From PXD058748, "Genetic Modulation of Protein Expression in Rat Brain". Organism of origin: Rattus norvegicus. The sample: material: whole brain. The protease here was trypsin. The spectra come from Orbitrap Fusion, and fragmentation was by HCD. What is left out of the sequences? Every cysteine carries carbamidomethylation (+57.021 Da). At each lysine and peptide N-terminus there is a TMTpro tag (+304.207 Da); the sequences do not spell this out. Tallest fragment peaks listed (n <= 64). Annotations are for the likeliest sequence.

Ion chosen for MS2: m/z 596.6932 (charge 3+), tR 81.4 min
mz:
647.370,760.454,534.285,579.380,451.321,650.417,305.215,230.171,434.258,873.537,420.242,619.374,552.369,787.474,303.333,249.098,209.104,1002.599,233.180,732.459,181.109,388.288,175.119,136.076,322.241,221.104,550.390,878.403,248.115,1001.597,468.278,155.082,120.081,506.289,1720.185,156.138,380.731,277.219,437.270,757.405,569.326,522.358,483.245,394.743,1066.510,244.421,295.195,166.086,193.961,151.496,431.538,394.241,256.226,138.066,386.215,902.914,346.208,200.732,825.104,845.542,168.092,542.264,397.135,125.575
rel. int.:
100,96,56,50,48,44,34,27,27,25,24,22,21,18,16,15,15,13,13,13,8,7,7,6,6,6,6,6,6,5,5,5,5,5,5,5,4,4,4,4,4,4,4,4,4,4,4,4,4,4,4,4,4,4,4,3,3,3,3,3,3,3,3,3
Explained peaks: 451.321 (y1 +K), 522.358 (y2 +A), 579.380 (y3 +G), 650.417 (y4 +A), 787.474 (y5 +H), 394.241 (y5^2), 420.242 (b1 +D), 534.285 (b2 +N), 647.370 (b3 +L), 760.454 (b4 +L), 873.537 (b5 +I), 1001.597 (b6 +Q), 506.289 (a2), 619.374 (a3), 732.459 (a4), 845.542 (a5), 181.109 (internal-HA-CO), 209.104 (internal-HA), 305.215 (cleaved tag)
Peptide matches:
#1 DNLLIQHAGAK, 0.99
Modifications: only the fixed ones
Precursor error: +1.5 ppm
Share of listed intensity explained: 66%
Protein's organism: Rattus norvegicus
Residues the ladder does not order: none